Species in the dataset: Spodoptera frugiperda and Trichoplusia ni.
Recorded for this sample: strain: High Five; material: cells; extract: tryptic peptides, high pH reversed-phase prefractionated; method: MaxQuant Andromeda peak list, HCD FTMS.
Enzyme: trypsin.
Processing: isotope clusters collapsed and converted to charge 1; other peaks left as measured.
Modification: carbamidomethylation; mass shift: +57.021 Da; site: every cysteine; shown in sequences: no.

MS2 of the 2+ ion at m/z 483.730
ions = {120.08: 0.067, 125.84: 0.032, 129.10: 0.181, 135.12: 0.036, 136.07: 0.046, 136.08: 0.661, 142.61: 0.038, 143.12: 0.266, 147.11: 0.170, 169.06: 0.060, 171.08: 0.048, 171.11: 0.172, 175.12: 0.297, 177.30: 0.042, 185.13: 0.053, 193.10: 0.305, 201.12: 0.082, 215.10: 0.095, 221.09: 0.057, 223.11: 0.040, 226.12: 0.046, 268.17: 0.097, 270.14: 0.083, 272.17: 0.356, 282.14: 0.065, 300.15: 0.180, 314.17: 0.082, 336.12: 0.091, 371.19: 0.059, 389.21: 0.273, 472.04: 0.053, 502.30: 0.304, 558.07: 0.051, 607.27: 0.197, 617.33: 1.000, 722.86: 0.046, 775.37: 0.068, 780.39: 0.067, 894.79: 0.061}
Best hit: (ac)-SGYDIVDR
How sure: 0.99
Modified residues: acetylation on the N-terminus
Molecular formula: C41H63N11O16
Calculated mass: 965.4454 Da
Intensity explained: 54%
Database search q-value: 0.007
Fragment annotation:
* 617.33 = y5
* 136.08 = Y immonium
* 193.10 = internal-GY-CO
* 502.30 = y4
* 175.12 = y1
* 389.21 = y3
* 215.10 = internal-VD
* 336.12 = internal-GYD
* 780.39 = y6
* 169.06 = b2-H2O
* 221.09 = internal-GY